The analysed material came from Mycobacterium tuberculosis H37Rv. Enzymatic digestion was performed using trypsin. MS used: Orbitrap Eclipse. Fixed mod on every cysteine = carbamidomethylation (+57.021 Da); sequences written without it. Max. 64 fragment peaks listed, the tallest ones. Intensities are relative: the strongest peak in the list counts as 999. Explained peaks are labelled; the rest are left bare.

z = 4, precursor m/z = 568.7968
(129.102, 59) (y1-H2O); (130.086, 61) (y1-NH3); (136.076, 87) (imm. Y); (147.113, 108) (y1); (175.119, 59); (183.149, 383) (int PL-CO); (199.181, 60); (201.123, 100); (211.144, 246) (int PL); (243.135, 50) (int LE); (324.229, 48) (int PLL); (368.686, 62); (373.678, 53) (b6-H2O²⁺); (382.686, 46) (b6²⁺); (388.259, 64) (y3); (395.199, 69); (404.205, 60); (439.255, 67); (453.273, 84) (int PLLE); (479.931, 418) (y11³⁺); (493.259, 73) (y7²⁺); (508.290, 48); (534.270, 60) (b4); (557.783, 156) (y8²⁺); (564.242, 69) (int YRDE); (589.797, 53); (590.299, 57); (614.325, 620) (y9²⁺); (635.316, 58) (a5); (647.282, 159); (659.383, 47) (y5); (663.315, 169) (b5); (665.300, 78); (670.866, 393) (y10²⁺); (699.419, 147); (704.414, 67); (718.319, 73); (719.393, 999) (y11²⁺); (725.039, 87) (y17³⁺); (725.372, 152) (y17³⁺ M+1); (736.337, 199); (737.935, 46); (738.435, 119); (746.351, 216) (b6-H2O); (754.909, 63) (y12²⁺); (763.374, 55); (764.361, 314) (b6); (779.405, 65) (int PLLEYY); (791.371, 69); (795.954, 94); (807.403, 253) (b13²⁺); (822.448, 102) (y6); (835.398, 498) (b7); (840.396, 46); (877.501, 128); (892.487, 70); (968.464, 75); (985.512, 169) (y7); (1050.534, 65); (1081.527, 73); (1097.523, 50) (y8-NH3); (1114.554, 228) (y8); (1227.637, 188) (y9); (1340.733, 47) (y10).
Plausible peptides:
#1 VYRDETAPLLEYYRDQLK (0.99)
Modified residues: none; Molecular formula: C103H158N26O32; Mass error: +2.0 ppm; Matched intensity: 76%; Bond coverage: 13 of 17; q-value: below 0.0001; Protein: Adenylate kinase (adk, P9WKF5); Protein positions: 143-160